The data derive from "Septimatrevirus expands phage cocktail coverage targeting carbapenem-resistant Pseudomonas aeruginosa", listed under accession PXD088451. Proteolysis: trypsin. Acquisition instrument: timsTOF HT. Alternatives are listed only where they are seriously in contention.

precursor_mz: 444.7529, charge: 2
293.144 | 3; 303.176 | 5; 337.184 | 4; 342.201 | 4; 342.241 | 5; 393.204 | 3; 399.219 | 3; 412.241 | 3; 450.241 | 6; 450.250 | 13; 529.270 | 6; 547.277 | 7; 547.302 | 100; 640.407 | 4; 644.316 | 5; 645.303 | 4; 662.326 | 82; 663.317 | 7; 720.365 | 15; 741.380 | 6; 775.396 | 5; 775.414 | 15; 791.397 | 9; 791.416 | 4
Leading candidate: LLDPFGAR
Posterior probability: 99%
Alternative assignments: nothing close
Mods: none; Calculated mass: 887.4865 Da; Matched intensity: 71%; Bonds covered: 5 of 7; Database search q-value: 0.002; Neutral mass: 887.491 Da; Residues the ladder does not order: G6-R8
Ions assigned: 303.176 is y3, 342.201 is b3, 450.250 is y4, 547.302 is y5, 644.316 is y6-18, 645.303 is y6-17, 662.326 is y6, 775.414 is y7